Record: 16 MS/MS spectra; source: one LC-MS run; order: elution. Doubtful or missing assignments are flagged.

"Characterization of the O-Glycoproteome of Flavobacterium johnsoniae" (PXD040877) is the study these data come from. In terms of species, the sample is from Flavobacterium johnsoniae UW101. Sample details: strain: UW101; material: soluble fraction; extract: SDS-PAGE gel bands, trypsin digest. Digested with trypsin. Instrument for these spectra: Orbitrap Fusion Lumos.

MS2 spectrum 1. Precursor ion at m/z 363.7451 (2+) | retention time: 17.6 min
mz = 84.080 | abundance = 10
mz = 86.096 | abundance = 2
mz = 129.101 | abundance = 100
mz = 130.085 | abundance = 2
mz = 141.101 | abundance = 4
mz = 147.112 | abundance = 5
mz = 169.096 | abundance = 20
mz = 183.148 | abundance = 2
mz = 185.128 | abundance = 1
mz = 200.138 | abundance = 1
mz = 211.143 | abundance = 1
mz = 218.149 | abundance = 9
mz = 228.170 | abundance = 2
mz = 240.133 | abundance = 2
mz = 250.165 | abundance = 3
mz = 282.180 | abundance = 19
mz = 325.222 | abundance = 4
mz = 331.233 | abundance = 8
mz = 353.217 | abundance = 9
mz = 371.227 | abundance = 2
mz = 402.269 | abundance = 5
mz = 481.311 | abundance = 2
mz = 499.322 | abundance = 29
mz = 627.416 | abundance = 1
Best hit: VKPALAK
Reliability: 99%
Peaks accounted for: [(147.112, "y1"), (218.149, "y2"), (331.233, "y3"), (402.269, "y4"), (499.322, "y5"), (250.165, "y5^2+"), (627.416, "y6"), (228.170, "b2"), (325.222, "b3"), (129.101, "y1-H2O"), (130.085, "y1-NH3"), (200.138, "y2-H2O"), (211.143, "b2-NH3"), (282.180, "b6-NH3^2+"), (353.217, "int PALA"), (84.080, "imm. K-NH3"), (86.096, "imm. L/I")]

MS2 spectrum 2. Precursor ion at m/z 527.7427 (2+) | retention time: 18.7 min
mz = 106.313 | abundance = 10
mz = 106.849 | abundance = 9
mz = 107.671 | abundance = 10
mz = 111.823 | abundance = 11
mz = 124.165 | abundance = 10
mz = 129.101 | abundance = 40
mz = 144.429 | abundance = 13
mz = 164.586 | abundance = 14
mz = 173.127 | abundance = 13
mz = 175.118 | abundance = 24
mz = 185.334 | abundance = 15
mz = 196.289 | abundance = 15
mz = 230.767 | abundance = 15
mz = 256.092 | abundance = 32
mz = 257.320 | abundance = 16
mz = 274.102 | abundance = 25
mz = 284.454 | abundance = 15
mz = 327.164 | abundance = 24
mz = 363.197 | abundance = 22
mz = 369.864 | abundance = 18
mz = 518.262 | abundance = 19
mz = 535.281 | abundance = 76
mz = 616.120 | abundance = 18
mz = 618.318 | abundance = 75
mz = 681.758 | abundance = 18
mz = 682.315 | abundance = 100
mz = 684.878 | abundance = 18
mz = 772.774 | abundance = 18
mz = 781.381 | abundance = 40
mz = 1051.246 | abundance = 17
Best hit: GDTVM(+15.99)ATSTR
Reliability: 99%
Peaks accounted for: [(175.118, "y1"), (363.197, "y3"), (535.281, "y5"), (682.315, "y6"), (781.381, "y7"), (274.102, "b3"), (618.318, "y6-CH4SO"), (256.092, "b3-H2O")]

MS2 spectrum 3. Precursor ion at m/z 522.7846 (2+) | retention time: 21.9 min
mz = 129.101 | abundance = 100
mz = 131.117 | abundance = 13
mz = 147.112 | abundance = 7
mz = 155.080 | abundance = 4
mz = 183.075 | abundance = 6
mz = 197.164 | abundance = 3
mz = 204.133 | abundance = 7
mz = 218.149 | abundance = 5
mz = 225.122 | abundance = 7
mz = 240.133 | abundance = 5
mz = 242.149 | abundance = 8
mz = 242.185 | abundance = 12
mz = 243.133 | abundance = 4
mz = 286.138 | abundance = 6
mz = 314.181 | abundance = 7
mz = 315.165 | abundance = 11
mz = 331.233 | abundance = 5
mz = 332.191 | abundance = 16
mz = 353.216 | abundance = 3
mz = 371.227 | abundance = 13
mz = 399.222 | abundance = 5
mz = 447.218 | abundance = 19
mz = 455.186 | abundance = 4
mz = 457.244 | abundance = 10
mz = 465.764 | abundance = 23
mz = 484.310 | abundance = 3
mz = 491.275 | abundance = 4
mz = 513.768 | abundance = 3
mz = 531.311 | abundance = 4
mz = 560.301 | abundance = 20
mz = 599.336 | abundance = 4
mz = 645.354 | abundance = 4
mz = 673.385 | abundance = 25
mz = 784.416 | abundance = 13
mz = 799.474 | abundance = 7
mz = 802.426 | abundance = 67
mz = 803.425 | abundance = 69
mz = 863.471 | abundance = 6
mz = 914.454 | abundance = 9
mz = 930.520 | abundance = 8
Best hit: LQGTNAEIAK
Reliability: 99%
Peaks accounted for: [(147.112, "y1"), (218.149, "y2"), (331.233, "y3"), (531.311, "y5"), (645.354, "y6"), (803.425, "y8"), (242.149, "b2"), (129.101, "y1-H2O"), (914.454, "y9-NH3"), (225.122, "b2-NH3")]
Apparently also in the isolation window: IKEIIDQGK [z=2] - y2 204.133, b2 242.185, y3 332.191, b3 371.227, y4 447.218, b4 484.310, y5 560.301, y6 673.385, y7 802.426, y8 930.520

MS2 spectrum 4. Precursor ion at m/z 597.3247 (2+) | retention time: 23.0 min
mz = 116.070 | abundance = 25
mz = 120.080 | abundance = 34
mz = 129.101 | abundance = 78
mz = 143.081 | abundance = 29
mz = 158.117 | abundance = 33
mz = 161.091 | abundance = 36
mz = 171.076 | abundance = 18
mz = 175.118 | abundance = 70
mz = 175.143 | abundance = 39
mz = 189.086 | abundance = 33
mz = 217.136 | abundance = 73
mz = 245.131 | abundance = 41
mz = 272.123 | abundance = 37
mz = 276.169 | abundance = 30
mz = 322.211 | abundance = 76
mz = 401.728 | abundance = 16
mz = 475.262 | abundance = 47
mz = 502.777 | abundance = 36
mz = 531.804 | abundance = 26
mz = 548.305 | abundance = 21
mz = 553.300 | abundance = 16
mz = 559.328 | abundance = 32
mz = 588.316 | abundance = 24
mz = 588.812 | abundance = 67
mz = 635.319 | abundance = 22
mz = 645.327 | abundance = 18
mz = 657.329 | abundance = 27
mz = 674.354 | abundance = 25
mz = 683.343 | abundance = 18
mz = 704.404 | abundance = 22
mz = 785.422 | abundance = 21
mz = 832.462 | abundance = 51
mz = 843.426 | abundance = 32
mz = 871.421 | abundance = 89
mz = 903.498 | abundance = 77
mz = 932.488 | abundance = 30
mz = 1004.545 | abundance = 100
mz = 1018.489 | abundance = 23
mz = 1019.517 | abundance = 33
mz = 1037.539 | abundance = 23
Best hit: MLFKDEVRR
Reliability: 99%
Peaks accounted for: [(175.118, "y1"), (559.328, "y4"), (674.354, "y5"), (401.728, "y6^2+"), (475.262, "y7^2+"), (531.804, "y8^2+"), (245.131, "b2"), (635.319, "b5"), (657.329, "y5-NH3"), (785.422, "y6-NH3"), (932.488, "y7-NH3"), (217.136, "a2"), (588.316, "precursor-H2O^2+"), (588.812, "precursor-NH3^2+"), (120.080, "imm. F")]

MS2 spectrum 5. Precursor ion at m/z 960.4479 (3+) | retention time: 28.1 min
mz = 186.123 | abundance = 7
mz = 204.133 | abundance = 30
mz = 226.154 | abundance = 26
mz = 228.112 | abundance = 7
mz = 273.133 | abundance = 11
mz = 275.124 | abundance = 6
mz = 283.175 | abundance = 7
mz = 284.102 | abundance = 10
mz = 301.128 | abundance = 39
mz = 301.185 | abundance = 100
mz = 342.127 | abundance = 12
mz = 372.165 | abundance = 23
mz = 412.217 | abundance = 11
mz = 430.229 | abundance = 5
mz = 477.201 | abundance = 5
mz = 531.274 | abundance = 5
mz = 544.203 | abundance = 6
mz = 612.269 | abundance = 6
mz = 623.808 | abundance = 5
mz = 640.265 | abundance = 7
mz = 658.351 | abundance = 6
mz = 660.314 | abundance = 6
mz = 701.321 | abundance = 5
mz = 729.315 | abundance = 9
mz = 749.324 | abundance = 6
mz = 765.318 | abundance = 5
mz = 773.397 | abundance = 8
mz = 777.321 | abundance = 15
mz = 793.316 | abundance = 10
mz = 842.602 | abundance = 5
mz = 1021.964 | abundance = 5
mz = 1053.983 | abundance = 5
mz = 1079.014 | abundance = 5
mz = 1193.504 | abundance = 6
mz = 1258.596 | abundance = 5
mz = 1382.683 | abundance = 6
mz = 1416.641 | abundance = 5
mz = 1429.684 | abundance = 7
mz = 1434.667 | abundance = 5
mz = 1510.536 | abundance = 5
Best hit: YHAMHHPFTSPKPEDM(+15.99)ALLETEPGK
Reliability: 85%
Lower-ranked matches: something unlisted, 15%
Peaks accounted for: [(204.133, "y2"), (301.185, "y3"), (430.229, "y4"), (531.274, "y5"), (660.314, "y6"), (773.397, "y7"), (301.128, "b2"), (372.165, "b3"), (640.265, "b5"), (777.321, "b6"), (1434.667, "b12"), (1053.983, "b18^2+"), (186.123, "y2-H2O"), (283.175, "y3-H2O"), (412.217, "y4-H2O"), (273.133, "a2"), (612.269, "a5"), (749.324, "a6"), (226.154, "int PK"), (275.124, "int HH"), (342.127, "int PED"), (477.201, "int HAMH"), (658.351, "int PFTSPK")]

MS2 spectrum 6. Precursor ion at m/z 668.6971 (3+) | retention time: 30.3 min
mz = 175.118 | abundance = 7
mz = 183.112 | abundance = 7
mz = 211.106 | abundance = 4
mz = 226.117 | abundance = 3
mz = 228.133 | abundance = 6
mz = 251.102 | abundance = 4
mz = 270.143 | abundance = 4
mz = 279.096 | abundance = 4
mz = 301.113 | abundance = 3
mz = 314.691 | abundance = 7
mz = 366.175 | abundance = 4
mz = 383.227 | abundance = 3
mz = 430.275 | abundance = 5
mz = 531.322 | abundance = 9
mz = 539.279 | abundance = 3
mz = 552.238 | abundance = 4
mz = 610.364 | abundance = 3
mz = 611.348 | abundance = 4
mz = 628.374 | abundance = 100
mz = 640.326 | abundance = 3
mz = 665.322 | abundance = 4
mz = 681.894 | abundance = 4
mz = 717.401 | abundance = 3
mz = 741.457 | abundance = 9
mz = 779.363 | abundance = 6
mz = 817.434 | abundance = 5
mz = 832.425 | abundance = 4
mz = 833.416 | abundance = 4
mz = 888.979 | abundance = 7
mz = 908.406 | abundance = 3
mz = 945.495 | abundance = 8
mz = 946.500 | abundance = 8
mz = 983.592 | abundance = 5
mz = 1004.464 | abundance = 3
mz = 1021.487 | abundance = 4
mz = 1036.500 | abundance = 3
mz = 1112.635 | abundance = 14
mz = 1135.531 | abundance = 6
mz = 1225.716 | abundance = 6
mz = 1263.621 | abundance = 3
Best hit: LNGEIDHIENKIPTAIAR
Reliability: 99%
Peaks accounted for: [(175.118, "y1"), (430.275, "y4"), (531.322, "y5"), (628.374, "y6"), (314.691, "y6^2+"), (741.457, "y7"), (983.592, "y9"), (1112.635, "y10"), (1225.716, "y11"), (681.894, "y12^2+"), (888.979, "y16^2+"), (228.133, "b2"), (779.363, "b7"), (1021.487, "b9"), (1135.531, "b10"), (1263.621, "b11"), (610.364, "y6-H2O"), (611.348, "y6-NH3"), (211.106, "b2-NH3"), (1004.464, "b9-NH3"), (270.143, "int PTA"), (301.113, "int NGE"), (366.175, "int IDH"), (383.227, "int IPTA")]

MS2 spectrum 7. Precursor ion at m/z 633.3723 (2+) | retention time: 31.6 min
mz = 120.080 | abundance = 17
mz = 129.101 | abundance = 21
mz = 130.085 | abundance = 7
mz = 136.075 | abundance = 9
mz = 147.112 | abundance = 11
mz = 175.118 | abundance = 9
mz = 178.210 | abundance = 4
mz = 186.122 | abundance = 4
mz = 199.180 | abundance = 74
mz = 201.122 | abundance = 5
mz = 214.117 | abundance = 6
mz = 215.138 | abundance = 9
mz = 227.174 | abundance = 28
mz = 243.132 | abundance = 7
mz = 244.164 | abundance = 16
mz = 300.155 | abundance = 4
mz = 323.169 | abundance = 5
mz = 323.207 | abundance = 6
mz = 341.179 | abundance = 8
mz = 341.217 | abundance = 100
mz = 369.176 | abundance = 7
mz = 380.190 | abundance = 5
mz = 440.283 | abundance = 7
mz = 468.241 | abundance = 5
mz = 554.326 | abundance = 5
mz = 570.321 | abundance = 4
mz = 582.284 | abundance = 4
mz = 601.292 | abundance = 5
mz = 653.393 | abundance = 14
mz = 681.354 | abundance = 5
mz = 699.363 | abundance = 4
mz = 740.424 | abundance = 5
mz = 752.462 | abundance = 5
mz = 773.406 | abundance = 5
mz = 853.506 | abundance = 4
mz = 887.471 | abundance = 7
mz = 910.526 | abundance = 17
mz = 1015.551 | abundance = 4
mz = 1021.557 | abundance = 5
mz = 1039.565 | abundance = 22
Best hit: LLEGTVVNVPPK
Reliability: 99%
Peaks accounted for: [(147.112, "y1"), (244.164, "y2"), (341.217, "y3"), (440.283, "y4"), (554.326, "y5"), (653.393, "y6"), (752.462, "y7"), (853.506, "y8"), (910.526, "y9"), (1039.565, "y10"), (227.174, "b2"), (129.101, "y1-H2O"), (130.085, "y1-NH3"), (323.207, "y3-H2O"), (1021.557, "y10-H2O"), (199.180, "a2"), (186.122, "int VN-CO"), (201.122, "int TV"), (214.117, "int VN"), (215.138, "int LE-CO"), (243.132, "int LE"), (300.155, "int LEG")]

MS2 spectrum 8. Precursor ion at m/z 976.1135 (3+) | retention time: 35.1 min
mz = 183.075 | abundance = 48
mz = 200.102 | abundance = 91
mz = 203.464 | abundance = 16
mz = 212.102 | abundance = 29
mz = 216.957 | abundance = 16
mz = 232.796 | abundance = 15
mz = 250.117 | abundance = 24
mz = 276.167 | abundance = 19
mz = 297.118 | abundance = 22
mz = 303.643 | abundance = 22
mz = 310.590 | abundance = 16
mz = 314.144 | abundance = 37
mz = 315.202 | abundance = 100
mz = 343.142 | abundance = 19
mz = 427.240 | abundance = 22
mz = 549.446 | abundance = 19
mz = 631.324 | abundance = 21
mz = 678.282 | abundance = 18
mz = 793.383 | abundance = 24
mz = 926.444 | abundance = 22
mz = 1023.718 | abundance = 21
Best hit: AQNYPNMYVSTGLHDSQVQYWEPAK
Reliability: 60%
Lower-ranked matches: something unlisted, 40%
Peaks accounted for: [(315.202, "y3"), (793.383, "y6"), (200.102, "b2"), (314.144, "b3"), (183.075, "b2-NH3"), (297.118, "b3-NH3"), (212.102, "int PN"), (343.142, "int PNM")]

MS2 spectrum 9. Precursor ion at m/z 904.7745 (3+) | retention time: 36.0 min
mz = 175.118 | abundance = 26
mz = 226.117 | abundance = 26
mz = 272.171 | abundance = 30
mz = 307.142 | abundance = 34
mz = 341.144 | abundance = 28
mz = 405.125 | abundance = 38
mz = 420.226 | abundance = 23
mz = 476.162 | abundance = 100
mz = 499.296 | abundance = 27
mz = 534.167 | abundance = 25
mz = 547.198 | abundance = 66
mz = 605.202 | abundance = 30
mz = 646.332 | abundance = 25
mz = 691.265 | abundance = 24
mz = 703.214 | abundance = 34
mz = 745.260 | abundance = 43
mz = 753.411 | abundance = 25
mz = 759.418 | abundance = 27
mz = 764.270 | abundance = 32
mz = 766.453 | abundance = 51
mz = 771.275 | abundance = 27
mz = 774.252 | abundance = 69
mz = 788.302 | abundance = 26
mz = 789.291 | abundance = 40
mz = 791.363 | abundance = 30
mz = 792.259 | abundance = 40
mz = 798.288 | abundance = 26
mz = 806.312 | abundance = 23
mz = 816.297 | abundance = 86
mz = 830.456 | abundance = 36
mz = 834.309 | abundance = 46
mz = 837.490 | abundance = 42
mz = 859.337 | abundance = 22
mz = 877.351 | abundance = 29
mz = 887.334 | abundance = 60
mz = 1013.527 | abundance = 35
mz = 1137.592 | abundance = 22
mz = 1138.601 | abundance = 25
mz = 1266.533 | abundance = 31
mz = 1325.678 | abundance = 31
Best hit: VADKPIEIM(+15.99)YFSTGNEAALM(+15.99)VQPR
Reliability: 90%
Peaks accounted for: [(175.118, "y1"), (272.171, "y2"), (499.296, "y4"), (646.332, "y5"), (759.418, "y6"), (830.456, "y7"), (753.411, "b7"), (1013.527, "b9"), (766.453, "y7-CH4SO"), (837.490, "y8-CH4SO"), (1137.592, "y11-CH4SO"), (1325.678, "y13-CH4SO"), (1138.601, "y11-CH4SO isotope")]

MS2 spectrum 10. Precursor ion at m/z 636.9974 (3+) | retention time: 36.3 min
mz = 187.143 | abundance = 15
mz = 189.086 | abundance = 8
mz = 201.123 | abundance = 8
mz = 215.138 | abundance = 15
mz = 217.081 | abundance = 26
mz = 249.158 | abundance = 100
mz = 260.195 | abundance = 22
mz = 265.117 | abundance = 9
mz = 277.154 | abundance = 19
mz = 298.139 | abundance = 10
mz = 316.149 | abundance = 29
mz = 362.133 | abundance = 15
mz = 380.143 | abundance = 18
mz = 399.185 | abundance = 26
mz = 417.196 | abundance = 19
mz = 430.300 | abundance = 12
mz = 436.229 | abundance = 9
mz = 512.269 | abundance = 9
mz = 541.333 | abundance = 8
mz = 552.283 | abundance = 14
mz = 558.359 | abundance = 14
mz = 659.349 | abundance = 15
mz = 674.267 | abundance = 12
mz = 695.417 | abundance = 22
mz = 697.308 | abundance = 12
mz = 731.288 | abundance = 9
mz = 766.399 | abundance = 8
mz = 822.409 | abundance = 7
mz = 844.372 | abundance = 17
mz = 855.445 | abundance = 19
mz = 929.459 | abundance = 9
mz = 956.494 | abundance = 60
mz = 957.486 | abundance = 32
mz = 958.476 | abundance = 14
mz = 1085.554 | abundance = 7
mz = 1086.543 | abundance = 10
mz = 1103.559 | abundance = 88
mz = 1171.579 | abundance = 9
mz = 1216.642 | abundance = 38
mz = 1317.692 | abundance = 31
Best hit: IYTDVTLFTC(+57.02)HQGILK
Reliability: 99%
Peaks accounted for: [(260.195, "y2"), (187.143, "y3^2+"), (430.300, "y4"), (558.359, "y5"), (695.417, "y6"), (855.445, "y7"), (956.494, "y8"), (1103.559, "y9"), (552.283, "y9^2+"), (1216.642, "y10"), (1317.692, "y11"), (659.349, "y11^2+"), (766.399, "y13^2+"), (277.154, "b2"), (541.333, "y5-NH3"), (1085.554, "y9-H2O"), (1086.543, "y9-NH3"), (249.158, "a2"), (189.086, "int TD-CO"), (201.123, "int VT"), (215.138, "int TL"), (217.081, "int TD"), (265.117, "int YT"), (298.139, "int TDV-H2O"), (316.149, "int TDV"), (362.133, "int YTD-H2O"), (380.143, "int YTD"), (417.196, "int TDVT"), (436.229, "int HQGI")]

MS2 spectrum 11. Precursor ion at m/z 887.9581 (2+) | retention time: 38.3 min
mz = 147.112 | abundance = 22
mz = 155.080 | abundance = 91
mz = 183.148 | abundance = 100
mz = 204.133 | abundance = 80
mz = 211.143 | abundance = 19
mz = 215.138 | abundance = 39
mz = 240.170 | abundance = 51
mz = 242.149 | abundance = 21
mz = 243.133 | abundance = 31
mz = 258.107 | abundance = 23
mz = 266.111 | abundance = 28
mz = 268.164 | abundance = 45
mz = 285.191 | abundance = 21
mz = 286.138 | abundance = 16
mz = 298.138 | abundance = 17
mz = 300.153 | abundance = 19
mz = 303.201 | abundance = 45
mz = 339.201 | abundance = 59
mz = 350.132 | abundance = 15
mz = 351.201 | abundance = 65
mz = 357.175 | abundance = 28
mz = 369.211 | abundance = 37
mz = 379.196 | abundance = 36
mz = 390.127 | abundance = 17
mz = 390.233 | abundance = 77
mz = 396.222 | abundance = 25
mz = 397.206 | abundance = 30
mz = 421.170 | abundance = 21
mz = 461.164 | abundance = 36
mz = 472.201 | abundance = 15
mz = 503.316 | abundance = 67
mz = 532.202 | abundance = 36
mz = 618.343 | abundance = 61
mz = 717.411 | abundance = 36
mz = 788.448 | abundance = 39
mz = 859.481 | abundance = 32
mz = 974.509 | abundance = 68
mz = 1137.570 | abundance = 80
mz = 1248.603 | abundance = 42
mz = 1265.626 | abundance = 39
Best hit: IEGPIQYDAAVDLSVGK
Reliability: 99%
Peaks accounted for: [(147.112, "y1"), (204.133, "y2"), (303.201, "y3"), (390.233, "y4"), (503.316, "y5"), (618.343, "y6"), (717.411, "y7"), (788.448, "y8"), (859.481, "y9"), (974.509, "y10"), (1137.570, "y11"), (1265.626, "y12"), (243.133, "b2"), (300.153, "b3"), (397.206, "b4"), (285.191, "y3-H2O"), (1248.603, "y12-NH3"), (379.196, "b4-H2O"), (215.138, "a2"), (369.211, "a4"), (155.080, "int GP"), (183.148, "int PI-CO"), (211.143, "int PI"), (242.149, "int IQ"), (258.107, "int DAA"), (268.164, "int GPI"), (286.138, "int AVD"), (339.201, "int PIQ"), (350.132, "int YDA"), (357.175, "int DAAV"), (396.222, "int GPIQ"), (421.170, "int YDAA")]

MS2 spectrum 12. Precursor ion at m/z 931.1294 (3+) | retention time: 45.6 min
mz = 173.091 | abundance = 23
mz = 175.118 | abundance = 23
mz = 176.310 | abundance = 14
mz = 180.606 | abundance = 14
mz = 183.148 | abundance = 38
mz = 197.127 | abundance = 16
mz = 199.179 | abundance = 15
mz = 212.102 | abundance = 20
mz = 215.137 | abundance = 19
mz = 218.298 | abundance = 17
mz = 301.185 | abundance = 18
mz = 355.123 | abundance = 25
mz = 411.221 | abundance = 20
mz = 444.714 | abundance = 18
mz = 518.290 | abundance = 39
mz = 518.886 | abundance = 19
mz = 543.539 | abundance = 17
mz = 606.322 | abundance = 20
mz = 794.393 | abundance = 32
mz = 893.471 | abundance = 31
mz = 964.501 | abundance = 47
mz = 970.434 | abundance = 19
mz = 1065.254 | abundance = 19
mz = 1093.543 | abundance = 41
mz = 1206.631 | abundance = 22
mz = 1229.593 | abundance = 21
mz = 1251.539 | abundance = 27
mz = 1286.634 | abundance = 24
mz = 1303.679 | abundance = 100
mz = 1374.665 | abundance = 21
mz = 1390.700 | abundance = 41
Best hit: EAGDYGRPAALQTASPIEAVFEEITR
Reliability: 90%
Peaks accounted for: [(175.118, "y1"), (518.290, "y4"), (794.393, "y6"), (893.471, "y7"), (964.501, "y8"), (1093.543, "y9"), (1206.631, "y10"), (1303.679, "y11"), (1390.700, "y12"), (1229.593, "b12"), (1286.634, "y11-NH3"), (355.123, "b4-H2O"), (970.434, "b10-H2O"), (173.091, "a2"), (197.127, "int IT-H2O"), (215.137, "int IT"), (411.221, "int PIEA")]

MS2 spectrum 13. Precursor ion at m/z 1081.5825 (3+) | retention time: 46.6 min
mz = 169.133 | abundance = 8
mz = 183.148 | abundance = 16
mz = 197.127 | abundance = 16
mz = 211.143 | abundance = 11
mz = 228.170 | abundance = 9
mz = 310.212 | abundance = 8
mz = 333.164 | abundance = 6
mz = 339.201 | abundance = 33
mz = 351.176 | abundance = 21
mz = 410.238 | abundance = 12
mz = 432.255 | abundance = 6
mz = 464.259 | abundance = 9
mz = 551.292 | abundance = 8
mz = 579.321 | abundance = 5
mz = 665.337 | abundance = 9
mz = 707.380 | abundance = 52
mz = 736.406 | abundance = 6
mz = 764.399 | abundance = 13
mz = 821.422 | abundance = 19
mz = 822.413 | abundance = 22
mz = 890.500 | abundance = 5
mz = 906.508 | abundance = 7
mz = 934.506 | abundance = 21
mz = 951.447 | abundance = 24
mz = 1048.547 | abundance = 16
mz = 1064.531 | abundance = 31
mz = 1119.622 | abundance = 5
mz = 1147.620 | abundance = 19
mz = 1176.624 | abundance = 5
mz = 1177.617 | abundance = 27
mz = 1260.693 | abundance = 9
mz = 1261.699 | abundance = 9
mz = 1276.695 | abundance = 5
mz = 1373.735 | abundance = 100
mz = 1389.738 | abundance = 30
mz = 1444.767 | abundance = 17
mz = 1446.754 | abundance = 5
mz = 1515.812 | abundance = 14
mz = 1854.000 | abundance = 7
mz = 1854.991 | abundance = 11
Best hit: NVHLSGGVGIGGVLEPLQAAPVIIEDGAFIGSR
Reliability: 99%
Peaks accounted for: [(432.255, "y4"), (579.321, "y5"), (707.380, "y7"), (822.413, "y8"), (951.447, "y9"), (1064.531, "y10"), (1177.617, "y11"), (1276.695, "y12"), (1373.735, "y13"), (1444.767, "y14"), (1515.812, "y15"), (1854.000, "y18"), (351.176, "b3"), (464.259, "b4"), (551.292, "b5"), (665.337, "b7"), (764.399, "b8"), (821.422, "b9"), (934.506, "b10"), (1048.547, "b12"), (1147.620, "b13"), (1260.693, "b14"), (1389.738, "b15"), (333.164, "b3-H2O"), (736.406, "a8"), (906.508, "a10"), (1119.622, "a13"), (169.133, "int PV-CO"), (183.148, "int PL-CO"), (197.127, "int PV"), (211.143, "int PL"), (310.212, "int PVI"), (339.201, "int PLQ"), (410.238, "int PLQA"), (1261.699, "b14 isotope"), (1854.991, "y18 isotope")]

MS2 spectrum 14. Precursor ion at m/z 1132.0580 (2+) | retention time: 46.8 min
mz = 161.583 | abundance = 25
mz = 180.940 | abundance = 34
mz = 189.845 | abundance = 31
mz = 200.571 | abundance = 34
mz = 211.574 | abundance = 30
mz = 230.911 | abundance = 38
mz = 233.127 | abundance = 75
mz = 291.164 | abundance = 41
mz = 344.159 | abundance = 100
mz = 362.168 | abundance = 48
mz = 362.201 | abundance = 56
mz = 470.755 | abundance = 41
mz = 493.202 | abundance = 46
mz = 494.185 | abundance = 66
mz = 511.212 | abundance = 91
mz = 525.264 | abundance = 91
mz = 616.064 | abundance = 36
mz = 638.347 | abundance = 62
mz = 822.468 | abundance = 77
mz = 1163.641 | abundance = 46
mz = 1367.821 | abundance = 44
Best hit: (-17.03)-QGLNDPYTVENQVAIIYAGSK
Reliability: 90%
Peaks accounted for: [(291.164, "y3"), (362.201, "y4"), (525.264, "y5"), (638.347, "y6"), (822.468, "y8"), (1163.641, "y11"), (511.212, "b5"), (493.202, "b5-H2O"), (494.185, "b5-NH3"), (344.159, "int PYT-H2O"), (362.168, "int PYT")]

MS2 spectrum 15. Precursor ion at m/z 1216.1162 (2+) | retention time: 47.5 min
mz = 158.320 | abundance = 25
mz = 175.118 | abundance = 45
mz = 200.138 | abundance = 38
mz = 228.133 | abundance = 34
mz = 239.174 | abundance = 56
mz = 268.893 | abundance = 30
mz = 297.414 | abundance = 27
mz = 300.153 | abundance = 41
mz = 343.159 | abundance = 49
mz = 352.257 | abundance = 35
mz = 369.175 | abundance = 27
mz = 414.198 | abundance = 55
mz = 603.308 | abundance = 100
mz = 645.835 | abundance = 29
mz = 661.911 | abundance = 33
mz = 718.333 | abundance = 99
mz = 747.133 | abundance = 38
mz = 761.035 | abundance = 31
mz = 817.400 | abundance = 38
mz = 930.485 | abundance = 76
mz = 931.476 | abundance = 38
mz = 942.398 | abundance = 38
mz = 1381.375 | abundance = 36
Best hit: NIDALSQASLM(+15.99)DLILVDEIGER
Reliability: 90%
Peaks accounted for: [(175.118, "y1"), (603.308, "y5"), (718.333, "y6"), (817.400, "y7"), (930.485, "y8"), (228.133, "b2"), (343.159, "b3"), (414.198, "b4"), (200.138, "a2"), (300.153, "int IDA")]

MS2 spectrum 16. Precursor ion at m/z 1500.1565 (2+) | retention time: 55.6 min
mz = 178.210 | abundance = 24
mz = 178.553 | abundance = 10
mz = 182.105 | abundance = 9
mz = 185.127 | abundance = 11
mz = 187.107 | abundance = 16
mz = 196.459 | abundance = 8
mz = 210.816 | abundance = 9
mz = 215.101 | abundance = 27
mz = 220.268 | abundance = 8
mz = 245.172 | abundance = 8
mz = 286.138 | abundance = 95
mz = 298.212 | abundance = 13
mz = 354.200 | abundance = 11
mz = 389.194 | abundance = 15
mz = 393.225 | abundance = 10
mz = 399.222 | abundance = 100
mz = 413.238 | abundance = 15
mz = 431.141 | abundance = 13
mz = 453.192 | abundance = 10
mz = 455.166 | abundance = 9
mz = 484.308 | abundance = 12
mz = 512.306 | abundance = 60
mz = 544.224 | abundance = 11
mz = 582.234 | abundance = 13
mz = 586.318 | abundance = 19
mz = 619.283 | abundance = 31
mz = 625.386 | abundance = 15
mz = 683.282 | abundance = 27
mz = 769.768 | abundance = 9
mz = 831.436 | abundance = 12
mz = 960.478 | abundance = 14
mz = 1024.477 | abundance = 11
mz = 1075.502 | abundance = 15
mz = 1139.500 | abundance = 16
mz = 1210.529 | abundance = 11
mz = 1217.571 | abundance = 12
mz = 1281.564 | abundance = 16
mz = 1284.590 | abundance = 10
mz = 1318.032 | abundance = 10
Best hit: DVALLIDGEESWM(+15.99)QDAADELVTEMM(+15.99)R
Reliability: 50%
Lower-ranked matches: DVALLIDGEESWM(+15.99)QDAADELVTEM(+15.99)MR, 40%
Localization is not certain.
Peaks accounted for, taking the likeliest candidate: [(453.192, "y3"), (582.234, "y4"), (683.282, "y5"), (1024.477, "y8"), (1139.500, "y9"), (1210.529, "y10"), (1281.564, "y11"), (215.101, "b2"), (286.138, "b3"), (399.222, "b4"), (512.306, "b5"), (625.386, "b6"), (389.194, "y3-CH4SO"), (619.283, "y5-CH4SO"), (831.436, "y7-CH4SO"), (960.478, "y8-CH4SO"), (1075.502, "y9-CH4SO"), (1217.571, "y11-CH4SO"), (187.107, "a2"), (484.308, "a5"), (185.127, "int AL"), (298.212, "int ALL"), (431.141, "int DGEE")]